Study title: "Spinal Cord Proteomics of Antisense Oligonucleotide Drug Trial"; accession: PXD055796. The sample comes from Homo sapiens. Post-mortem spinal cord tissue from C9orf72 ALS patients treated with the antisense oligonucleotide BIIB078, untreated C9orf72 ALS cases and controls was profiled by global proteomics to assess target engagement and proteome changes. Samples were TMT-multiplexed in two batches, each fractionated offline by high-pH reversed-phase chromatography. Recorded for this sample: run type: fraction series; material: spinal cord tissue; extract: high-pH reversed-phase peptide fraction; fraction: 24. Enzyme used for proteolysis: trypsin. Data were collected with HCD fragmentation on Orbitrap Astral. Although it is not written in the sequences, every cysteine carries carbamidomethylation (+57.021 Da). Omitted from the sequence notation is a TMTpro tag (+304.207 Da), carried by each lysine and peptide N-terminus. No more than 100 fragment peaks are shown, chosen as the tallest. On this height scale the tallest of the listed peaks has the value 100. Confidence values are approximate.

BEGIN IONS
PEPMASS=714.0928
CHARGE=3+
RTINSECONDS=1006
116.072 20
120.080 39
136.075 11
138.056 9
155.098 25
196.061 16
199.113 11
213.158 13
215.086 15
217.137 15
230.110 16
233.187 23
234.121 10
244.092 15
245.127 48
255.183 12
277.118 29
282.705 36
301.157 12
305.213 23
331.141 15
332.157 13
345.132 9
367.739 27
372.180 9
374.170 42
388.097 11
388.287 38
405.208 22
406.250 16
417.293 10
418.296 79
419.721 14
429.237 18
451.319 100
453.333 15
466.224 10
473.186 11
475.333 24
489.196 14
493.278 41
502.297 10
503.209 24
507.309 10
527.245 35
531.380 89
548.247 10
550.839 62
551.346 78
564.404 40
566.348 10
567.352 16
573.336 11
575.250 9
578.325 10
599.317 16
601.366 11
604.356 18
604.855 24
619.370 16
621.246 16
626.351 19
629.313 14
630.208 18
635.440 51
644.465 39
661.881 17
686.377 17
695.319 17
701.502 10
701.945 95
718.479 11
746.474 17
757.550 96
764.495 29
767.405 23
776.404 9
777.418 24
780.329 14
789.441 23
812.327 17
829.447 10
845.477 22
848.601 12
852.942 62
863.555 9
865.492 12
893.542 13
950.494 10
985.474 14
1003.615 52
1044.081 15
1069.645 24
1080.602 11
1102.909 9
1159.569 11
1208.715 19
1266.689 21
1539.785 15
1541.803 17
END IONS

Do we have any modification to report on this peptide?
None to report.

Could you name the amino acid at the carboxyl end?
It is lysine (K).

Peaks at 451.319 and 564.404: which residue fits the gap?
The observed gap, 113.085, agrees with the residue mass of leucine or isoleucine (L/I), 113.084.

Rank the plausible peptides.
LIILMDPFEEALK (99%)

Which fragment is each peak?
451.319 y1, 564.404 y2, 282.705 y2++, 635.440 y3, 418.296 b1, 531.380 b2, 644.465 b3, 757.550 b4, 1003.615 b6, 746.474 y4-H2O, 374.170 int. PFE, 489.196 int. DPFE, 503.209 int. PFEE, 120.080 immonium F, 305.213 intact tag

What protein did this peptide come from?
Long-chain-fatty-acid--CoA ligase 6 (ACSL6, Q9UKU0), residues 223 to 235.